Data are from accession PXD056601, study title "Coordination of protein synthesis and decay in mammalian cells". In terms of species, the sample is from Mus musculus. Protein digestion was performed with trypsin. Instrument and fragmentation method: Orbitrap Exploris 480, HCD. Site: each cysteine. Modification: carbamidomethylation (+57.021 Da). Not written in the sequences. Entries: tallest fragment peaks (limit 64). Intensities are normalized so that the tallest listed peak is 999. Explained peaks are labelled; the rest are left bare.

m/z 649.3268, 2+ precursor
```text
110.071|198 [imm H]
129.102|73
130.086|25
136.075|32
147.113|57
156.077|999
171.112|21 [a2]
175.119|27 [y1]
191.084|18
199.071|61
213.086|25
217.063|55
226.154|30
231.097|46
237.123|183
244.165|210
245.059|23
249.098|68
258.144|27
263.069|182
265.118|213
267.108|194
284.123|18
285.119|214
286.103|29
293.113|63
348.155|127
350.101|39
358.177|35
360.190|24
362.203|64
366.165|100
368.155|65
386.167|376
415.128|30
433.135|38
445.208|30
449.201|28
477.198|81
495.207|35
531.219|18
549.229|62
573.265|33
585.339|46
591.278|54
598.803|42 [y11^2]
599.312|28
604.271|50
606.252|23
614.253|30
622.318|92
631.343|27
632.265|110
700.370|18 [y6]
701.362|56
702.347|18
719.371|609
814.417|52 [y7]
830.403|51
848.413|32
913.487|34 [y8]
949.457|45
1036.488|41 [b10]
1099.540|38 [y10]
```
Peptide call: TPGEVNTSLHSR (probable, 90%)
Calculated mass: 1296.6422 Da; Mass error: -2.4 ppm; Bonds covered: 7 of 11; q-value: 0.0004; Observed mass: 1296.639 Da; Order taken from the database: G3-E4, T7-H10
Probably co-isolated: M(+15.99)DSTEPPYSQK (2+), giving y1 147.113, b2 263.069, b3 350.101, y3 362.203, y5 622.318, y6 719.371, y7 848.413, y8 949.457